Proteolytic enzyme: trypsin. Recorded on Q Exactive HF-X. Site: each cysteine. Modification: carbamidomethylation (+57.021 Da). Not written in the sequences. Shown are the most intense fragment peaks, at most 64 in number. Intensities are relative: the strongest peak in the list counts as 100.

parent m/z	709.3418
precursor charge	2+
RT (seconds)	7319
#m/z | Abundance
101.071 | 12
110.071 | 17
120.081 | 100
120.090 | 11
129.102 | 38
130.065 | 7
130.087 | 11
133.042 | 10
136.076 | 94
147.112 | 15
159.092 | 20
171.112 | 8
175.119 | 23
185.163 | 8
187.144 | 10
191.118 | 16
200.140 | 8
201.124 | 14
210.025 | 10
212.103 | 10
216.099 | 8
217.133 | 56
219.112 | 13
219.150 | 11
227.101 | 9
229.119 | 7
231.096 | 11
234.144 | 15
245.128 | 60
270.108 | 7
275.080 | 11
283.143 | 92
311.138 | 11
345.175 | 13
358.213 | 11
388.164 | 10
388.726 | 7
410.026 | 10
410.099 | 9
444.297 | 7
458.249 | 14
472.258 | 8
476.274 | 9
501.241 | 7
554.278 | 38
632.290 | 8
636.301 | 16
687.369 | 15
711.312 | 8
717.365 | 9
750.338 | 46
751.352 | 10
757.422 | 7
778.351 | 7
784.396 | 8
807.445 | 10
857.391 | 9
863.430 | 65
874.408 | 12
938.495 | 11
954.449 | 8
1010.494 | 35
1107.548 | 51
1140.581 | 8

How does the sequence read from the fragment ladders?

With m/z 709.3418 and charge 2+, the precursor has a neutral mass of 1416.669 Da.

y-ion series, C-terminus onward, starting at 19.018 (water plus a proton):
y1 147.112: +128.094 = K
y2 234.144: +87.032 = S
y4 476.274: +242.130 = a gap (could be E + L/I, or K + N, in either order)
y5 636.301: +160.027 = C(+57.02)
y6 750.338: +114.037 = N
y7 863.430: +113.092 = L/I
y8 1010.494: +147.064 = F
y9 1107.548: +97.054 = P
Gap between the last y ion and the whole peptide (MH+): 310.13 = a gap (could be F + Y, in either order)

From these steps alone: (310.13 Da)PFLNC(242.130 Da)SK. Mass does not tell L from I, so L stands for either.

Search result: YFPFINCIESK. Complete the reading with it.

- YF: calculated 310.132, observed 310.13
- IE: calculated 242.127, observed 242.130
The peptide's calculated mass is 1416.675 Da.

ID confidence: high
Peak identities: 147.11 is y1; 234.14 is y2; 476.27 is y4; 636.30 is y5; 750.34 is y6; 863.43 is y7; 1010.49 is y8; 1107.55 is y9; 554.28 is y9²⁺; 311.14 is b2; 129.10 is y1-H2O; 130.09 is y1-NH3; 345.18 is y3-H2O; 283.14 is a2; 217.13 is internal FP-CO; 245.13 is internal FP; 275.08 is internal NC; 358.21 is internal PFI; 388.16 is internal INC; 120.08 is imm F; 133.04 is imm C(cam); 136.08 is imm Y